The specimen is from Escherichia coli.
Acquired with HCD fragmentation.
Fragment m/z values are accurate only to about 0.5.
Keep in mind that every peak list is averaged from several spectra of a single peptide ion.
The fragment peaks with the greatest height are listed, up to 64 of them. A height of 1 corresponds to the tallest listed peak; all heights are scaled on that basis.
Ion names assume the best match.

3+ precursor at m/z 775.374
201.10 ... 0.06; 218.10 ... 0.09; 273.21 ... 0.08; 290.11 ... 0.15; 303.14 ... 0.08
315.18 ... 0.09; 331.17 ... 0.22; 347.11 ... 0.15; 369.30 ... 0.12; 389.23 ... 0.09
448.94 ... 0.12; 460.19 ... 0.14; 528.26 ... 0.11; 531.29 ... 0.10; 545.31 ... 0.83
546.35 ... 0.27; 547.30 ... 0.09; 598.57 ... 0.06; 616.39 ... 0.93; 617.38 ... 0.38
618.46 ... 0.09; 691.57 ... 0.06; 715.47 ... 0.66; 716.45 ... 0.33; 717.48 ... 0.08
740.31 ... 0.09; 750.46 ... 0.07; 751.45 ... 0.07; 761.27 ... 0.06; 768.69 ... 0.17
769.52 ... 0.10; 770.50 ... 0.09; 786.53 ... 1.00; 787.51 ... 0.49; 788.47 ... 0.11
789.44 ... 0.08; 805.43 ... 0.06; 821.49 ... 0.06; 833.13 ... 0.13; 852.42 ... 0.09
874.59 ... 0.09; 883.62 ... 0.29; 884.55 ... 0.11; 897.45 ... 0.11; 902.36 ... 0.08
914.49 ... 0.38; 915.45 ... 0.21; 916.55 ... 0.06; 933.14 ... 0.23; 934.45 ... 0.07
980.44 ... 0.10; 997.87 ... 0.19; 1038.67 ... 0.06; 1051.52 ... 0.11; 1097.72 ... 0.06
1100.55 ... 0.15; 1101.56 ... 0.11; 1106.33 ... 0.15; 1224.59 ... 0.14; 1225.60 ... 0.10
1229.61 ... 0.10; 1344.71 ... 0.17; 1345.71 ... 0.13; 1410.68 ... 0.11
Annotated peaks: y4 = 545.31, y4++ = 273.21, y5 +A = 616.39, y6 +V = 715.47, y7 +A = 786.53, y8 +Q = 914.49, y9 +W = 1100.55, y10 +E = 1229.61, y11 +D = 1344.71, b8 = 852.42, b9 +K = 980.44, b11 +DE = 1224.59, b12 +W = 1410.68, b14++ +QA = 805.43, y4-NH3 = 528.26, y8-NH3 = 897.45, y4 13C = 546.35, y5 13C = 617.38, y6 13C = 716.45, y7 13C = 787.51, y8 13C = 915.45, y9 13C = 1101.56, b11 13C = 1225.60, y11 13C = 1345.71
Assignment: L[+6.0201]GC[+57.0215]EVTEGKDEWQAVAPSWR - 0.90
PTMs: a heavy SILAC label on L1 and carbamidomethylation on C3
Chemical formula: C95[13C]6H152N28O33S
Theoretical neutral mass: 2323.0999 Da
Explained intensity: 62%
From protein: Phenylalanine--tRNA ligase beta subunit (pheT, P07395)
Residues: 433-452
Species: Escherichia coli